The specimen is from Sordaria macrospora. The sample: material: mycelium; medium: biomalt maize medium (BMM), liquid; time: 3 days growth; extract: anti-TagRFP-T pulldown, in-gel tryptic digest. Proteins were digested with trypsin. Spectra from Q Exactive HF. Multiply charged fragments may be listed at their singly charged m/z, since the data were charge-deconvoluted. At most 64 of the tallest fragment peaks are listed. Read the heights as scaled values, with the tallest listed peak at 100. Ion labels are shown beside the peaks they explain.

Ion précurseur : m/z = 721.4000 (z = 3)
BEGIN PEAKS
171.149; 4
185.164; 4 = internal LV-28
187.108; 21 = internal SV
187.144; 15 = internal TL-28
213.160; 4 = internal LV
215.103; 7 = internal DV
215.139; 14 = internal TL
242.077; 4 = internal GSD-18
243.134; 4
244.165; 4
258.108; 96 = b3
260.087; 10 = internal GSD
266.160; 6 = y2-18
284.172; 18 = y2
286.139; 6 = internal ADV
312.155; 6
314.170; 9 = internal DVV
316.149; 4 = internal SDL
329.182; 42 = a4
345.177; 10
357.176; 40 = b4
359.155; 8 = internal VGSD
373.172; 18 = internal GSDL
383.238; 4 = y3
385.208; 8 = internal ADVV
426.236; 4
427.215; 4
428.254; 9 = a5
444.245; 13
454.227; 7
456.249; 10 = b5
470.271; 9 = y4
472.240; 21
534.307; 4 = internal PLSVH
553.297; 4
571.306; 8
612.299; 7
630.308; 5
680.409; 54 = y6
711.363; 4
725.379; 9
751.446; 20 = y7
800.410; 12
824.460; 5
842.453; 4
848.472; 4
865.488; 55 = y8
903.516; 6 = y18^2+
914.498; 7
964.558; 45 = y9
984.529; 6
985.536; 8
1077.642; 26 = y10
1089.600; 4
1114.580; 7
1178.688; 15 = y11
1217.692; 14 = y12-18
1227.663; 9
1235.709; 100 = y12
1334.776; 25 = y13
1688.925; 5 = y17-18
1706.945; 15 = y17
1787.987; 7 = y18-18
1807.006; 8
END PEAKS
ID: AADVVGSDLVGTLVNAPLSVHK, probability 99%
Theoretical neutral mass: 2161.1743 Da; Precursor mass error: +1.8 ppm; Share of listed intensity explained: 80%; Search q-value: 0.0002; Protein: leucine--tRNA ligase (SMACR_08166, A0A8S8ZKG9); Position in protein: 391-412; Neutral mass: 2161.178 Da